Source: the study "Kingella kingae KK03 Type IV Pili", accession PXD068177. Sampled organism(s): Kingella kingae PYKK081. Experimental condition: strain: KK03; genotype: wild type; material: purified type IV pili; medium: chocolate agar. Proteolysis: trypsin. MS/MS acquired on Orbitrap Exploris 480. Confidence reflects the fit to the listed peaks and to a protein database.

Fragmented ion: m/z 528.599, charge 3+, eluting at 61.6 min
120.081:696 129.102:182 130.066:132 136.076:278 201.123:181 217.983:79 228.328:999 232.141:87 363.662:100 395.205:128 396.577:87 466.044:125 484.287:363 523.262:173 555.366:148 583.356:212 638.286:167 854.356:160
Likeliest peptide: VRVEVFDTDQYGR, 99%
PTMs: none
Elemental formula: C69H106N20O23
Bonds covered: 7 of 12
Source protein: Thermonuclease (nuc, A0AAX2J0T7)
Residues: 87-99
Organism: Kingella kingae
Neutral mass: 1582.775 Da
Matched peaks: y2 at 232.141 | y3 at 395.205 | y4 at 523.262 | y5 at 638.286 | y7 at 854.356 | b4 at 484.287 | b5 at 583.356 | b2-NH3(2+) at 120.081 | imm Y at 136.076